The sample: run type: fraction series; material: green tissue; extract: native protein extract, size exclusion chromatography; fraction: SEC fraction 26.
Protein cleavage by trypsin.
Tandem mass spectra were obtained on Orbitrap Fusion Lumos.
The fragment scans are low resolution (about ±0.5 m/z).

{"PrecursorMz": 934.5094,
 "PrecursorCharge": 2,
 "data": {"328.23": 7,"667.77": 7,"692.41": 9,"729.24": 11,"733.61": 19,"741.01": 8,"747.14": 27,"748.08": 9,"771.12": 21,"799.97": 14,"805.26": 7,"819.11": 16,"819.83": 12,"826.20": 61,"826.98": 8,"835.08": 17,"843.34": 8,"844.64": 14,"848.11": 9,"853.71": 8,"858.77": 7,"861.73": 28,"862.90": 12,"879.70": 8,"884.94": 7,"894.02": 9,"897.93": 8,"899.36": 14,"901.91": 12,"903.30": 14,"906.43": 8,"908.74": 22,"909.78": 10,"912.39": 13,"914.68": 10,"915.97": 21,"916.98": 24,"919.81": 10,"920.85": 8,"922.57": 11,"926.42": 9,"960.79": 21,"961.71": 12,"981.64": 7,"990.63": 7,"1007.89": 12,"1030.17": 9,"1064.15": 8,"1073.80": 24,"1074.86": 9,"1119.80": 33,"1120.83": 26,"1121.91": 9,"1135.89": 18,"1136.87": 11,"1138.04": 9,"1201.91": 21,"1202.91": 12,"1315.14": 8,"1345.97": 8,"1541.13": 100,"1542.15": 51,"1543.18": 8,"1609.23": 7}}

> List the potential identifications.
AKQPELQLVQSQEEIK
Conf.: firm, 99%

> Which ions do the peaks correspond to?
{"733.61": "y(6)+", "771.12": "y(13)++", "805.26": "b(14)++", "826.20": "y(14)-H2O++", "835.08": "y(14)++", "844.64": "y(7)-NH3+", "861.73": "y(7)+", "862.90": "y(7)+ isotope", "899.36": "y(15)++", "908.74": "b(8)+", "909.78": "b(8)+ isotope", "960.79": "y(8)+", "961.71": "y(8)+ isotope", "1007.89": "b(9)+", "1073.80": "y(9)+", "1074.86": "y(9)+ isotope", "1135.89": "b(10)+", "1136.87": "b(10)+ isotope", "1201.91": "y(10)+", "1202.91": "y(10)+ isotope", "1315.14": "y(11)+", "1541.13": "y(13)+", "1542.15": "y(13)+ isotope", "1609.23": "b(14)+"}

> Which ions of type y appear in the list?
y6, y7, y8, y9, y10, y11, y13, y14 and y15.

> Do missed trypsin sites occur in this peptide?
Count: 1. Location: after K2.

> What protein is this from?
pyridoxal kinase (SELMODRAFT_171617, D8RHX0), residues 273 to 288 (other genes whose proteins hold it: 1).

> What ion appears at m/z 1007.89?
The ion b(9)+ accounts for m/z 1007.89: the first 9 residues (AKQPELQLV), charge 1+.